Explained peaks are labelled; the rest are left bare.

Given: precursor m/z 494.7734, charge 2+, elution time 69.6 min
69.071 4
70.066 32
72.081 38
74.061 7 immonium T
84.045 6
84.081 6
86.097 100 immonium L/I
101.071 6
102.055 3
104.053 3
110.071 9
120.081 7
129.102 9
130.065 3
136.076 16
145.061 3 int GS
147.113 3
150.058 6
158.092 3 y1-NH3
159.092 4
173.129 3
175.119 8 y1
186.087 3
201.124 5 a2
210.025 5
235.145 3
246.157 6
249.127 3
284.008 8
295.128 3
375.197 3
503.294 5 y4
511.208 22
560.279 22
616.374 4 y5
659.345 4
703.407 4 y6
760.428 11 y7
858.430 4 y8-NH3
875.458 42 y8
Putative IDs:
#1 IN[Deamidated]GSLNLTR	0.99
Error: -2.7 ppm
Matched intensity: 45%
Bond coverage: 6 of 8
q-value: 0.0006
Observed mass: 987.532 Da
Order not shown by the fragments: N6-T8

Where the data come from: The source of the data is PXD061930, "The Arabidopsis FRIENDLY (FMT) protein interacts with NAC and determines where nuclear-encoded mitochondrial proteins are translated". The analysed material came from Arabidopsis thaliana. Sample conditions: material: seedlings; time: 8 days growth, 6 h biotin labelling; medium: liquid medium; extract: streptavidin-purified biotinylated proteins, on-bead trypsin digest. Digestion enzyme: trypsin. The spectra were recorded on Q Exactive Plus.